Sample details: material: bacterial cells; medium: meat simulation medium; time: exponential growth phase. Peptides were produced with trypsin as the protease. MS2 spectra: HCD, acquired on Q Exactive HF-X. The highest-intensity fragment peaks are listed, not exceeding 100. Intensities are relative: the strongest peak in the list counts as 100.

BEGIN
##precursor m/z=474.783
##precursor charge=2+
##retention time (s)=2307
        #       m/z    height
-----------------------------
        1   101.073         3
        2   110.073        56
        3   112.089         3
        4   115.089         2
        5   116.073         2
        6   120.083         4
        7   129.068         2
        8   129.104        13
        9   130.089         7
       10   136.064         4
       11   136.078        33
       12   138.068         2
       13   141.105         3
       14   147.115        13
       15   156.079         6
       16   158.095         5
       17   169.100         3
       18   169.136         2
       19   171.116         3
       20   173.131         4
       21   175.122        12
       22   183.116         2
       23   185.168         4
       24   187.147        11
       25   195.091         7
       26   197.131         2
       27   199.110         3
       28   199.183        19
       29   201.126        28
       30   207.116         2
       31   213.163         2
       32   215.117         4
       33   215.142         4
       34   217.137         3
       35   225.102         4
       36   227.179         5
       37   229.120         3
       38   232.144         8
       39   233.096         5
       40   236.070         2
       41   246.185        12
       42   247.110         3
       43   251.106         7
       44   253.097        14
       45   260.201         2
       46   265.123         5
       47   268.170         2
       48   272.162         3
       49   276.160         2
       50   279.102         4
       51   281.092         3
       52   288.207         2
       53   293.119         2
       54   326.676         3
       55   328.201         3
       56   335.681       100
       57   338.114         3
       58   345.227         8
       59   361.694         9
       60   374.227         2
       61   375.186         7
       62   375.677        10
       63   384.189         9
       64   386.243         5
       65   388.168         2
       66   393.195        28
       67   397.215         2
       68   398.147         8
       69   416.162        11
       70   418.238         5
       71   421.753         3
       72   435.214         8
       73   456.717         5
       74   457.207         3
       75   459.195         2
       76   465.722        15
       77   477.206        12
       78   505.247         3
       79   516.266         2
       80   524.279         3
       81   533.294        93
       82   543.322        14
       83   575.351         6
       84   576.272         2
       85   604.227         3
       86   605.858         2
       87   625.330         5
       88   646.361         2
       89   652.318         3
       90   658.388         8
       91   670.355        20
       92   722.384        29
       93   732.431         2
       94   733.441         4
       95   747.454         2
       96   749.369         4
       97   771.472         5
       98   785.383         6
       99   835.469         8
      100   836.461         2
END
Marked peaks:
147.12 → y1
246.19 → y2
575.35 → y5
722.38 → y6
361.69 → y6^2
835.47 → y7
418.24 → y7^2
227.18 → b2
129.10 → y1-H2O
130.09 → y1-NH3
215.14 → y4-NH3^2
658.39 → y6-CH4SO
771.47 → y7-CH4SO
199.18 → a2
What it could be:
  ILM[+15.9949]ETVVK [good]
Chemical formula: C42H77N9O13S
Intensity explained: 17%
Bond coverage: 5 of 7
Taxon: Brochothrix thermosphacta
Order not fixed by the main ion series: E4-V6